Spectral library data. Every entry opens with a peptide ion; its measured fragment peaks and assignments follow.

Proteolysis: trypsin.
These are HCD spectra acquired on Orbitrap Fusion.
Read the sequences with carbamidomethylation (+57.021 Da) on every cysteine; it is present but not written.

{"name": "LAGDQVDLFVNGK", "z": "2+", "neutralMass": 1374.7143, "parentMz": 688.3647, "mz": [120.081, 129.102, 130.086, 136.075, 143.118, 147.112, 157.133, 159.091, 169.133, 171.113, 171.149, 173.092, 173.128, 173.462, 175.119, 185.128, 185.164, 186.123, 197.128, 199.180, 201.123, 204.134, 213.160, 215.139, 219.113, 219.149, 228.134, 229.118, 242.150, 244.093, 244.165, 245.077, 247.144, 249.160, 258.145, 262.086, 272.124, 302.098, 318.177, 338.182, 363.187, 401.167, 417.246, 533.293, 564.314, 632.362, 633.325, 637.331, 643.351, 690.366, 716.395, 745.447, 792.426, 863.429, 874.488, 891.493, 899.427, 974.559, 1025.495, 1096.506, 1101.526, 1102.527, 1165.524, 1166.527], "abundance": [8228, 6899, 2634, 10000, 3169, 4106, 3987, 2253, 1731, 2313, 1646, 1597, 2118, 1936, 4214, 3552, 9263, 2036, 2125, 3093, 3557, 1556, 2913, 1654, 1774, 3569, 1831, 2307, 1539, 1814, 2003, 1947, 2452, 2211, 1617, 1498, 2673, 1804, 2590, 2461, 1726, 2239, 1718, 2316, 1586, 2290, 1743, 2164, 2128, 1643, 2051, 1931, 3076, 1919, 3813, 1564, 1497, 1753, 2288, 2484, 2568, 2827, 1725, 2993], "ion": ["F immonium", "y1-H2O", "y1-NH3", "", "", "y1", "a2", "", "", "", "", "", "", "", "", "b2", "", "y2-H2O", "", "", "", "y2", "", "", "", "", "", "", "b3", "internal AGD", "", "", "", "", "", "", "", "", "y3", "", "", "", "y4", "", "y5", "", "", "", "", "", "", "", "y7", "", "", "y8", "", "", "", "", "", "", "", ""]}
Probability: 0.99